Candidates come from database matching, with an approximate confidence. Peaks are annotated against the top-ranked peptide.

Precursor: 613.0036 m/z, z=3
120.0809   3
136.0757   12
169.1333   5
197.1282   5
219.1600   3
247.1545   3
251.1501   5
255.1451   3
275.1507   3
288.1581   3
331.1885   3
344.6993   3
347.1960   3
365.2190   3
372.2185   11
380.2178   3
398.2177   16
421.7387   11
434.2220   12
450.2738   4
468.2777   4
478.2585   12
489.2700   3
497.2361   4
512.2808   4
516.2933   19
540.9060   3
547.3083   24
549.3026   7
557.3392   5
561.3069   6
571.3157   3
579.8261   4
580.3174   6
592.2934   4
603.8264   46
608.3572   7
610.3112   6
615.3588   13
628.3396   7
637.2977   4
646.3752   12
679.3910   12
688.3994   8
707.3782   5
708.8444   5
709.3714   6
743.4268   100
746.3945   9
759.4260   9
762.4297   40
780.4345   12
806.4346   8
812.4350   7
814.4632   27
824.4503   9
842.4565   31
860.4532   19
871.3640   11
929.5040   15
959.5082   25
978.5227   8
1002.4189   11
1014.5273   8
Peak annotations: y8^2+ = 468.28 | y15-NH3^2+ = 824.45 | Imm-F = 120.08
Interpretation: GDFIALDLGGSSFRILR
ID confidence: 30%
Also possible: VQIVDPGQILDGINLSK(+27.99), probability 15%

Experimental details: Material from Bos taurus was analysed. Conditions of this sample: material: purified brain tubulin; treatment: none (purified tubulin). The protein sample was treated with trypsin for digestion. These spectra were measured on Q Exactive HF.